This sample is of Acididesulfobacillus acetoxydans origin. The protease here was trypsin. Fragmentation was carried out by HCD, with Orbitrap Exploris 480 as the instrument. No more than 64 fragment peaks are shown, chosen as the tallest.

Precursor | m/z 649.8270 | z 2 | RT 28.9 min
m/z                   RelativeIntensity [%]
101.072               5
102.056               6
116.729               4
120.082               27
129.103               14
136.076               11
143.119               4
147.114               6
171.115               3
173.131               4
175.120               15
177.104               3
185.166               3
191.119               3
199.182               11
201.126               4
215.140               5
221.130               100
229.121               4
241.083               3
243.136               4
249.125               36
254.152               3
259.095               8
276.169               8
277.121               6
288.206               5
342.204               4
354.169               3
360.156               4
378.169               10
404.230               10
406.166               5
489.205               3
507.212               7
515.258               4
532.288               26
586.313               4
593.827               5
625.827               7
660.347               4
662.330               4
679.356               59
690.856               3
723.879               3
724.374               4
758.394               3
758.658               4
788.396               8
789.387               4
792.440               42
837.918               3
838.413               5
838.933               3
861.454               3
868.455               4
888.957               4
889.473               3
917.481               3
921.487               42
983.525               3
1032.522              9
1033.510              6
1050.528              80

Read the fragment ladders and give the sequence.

Taking the precursor at m/z 649.8270 with its charge of 2+, we get a neutral mass of 1297.639 Da.

y series, C-terminal residue first, counted from water plus a proton (19.018):
y1 175.120: +156.102 = R
y2 276.169: +101.049 = T
y3 404.230: +128.061 = Q
y4 532.288: +128.058 = Q
y5 679.356: +147.068 = F
y6 792.440: +113.084 = L/I
y7 921.487: +129.047 = E
y8 1050.528: +129.041 = E
Delta (MH+ - last y): 248.12 = possibly F + T (order not shown)

b ladder, starting at 1.007 for a proton, read from the N-terminus:
b2 249.125: +248.118 = possibly F + T (order not shown)
b3 378.169: +129.044 = E
b4 507.212: +129.043 = E

From these steps alone: <gap 248.118>EELFQQTR. Any L could be I.

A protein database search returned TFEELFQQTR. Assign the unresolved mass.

248.118 = TF (calculated 248.116)
The whole peptide comes to 1297.630 Da, against 1297.639 measured.

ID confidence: 0.99
Annotated peaks: 101.072 [Imm-Q], 102.056 [Imm-E], 120.082 [Imm-F], 175.120 [y1], 215.140 [internal EL-CO], 221.130 [a2], 241.083 [internal EE-H2O], 243.136 [internal EL], 249.125 [b2], 259.095 [internal EE], 276.169 [y2], 277.121 [internal FE], 360.156 [b3-H2O], 378.169 [b3], 404.230 [y3], 406.166 [internal FEE], 489.205 [b4-H2O], 507.212 [b4], 515.258 [y4-NH3], 532.288 [y4], 662.330 [y5-NH3], 679.356 [y5], 792.440 [y6], 921.487 [y7], 1032.522 [y8-H2O], 1033.510 [y8-NH3], 1050.528 [y8]